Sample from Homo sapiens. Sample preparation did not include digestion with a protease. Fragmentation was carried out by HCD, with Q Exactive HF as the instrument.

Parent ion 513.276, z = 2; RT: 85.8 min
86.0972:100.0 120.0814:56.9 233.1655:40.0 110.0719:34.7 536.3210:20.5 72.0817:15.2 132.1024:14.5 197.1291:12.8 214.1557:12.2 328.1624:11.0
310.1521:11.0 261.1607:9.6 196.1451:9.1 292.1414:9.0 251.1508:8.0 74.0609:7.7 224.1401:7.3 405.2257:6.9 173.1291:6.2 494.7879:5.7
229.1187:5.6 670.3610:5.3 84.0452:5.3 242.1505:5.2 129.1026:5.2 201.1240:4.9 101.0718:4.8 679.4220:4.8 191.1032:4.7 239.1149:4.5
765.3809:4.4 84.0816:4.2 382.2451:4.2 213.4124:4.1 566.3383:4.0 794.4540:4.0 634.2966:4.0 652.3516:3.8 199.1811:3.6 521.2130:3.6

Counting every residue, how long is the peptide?
Residue count: 9.

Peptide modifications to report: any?
No, none.

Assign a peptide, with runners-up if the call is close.
FLNDPGHLL, 98%

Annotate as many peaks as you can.
| m/z | ion |
|---|---|
| 132.1024 | y1 |
| 382.2451 | y3 |
| 536.3210 | y5 |
| 261.1607 | b2 |
| 233.1655 | a2 |
| 251.1508 | int(HL) |
| 292.1414 | int(PGH) |
| 405.2257 | int(PGHL) |
| 86.0972 | imm(L/I) |
| 110.0719 | imm(H) |
| 120.0814 | imm(F) |

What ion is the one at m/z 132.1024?
What appears at m/z 132.1024 is y1, namely the last residue (L), charge 1+.

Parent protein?
Ribonuclease P protein subunit p21 (RPP21, Q9H633), residues 101 to 109.

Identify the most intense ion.
The peak at m/z 86.0972 is the ion imm(L/I), which here means the immonium ion of leucine or isoleucine.

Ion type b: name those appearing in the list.
b2.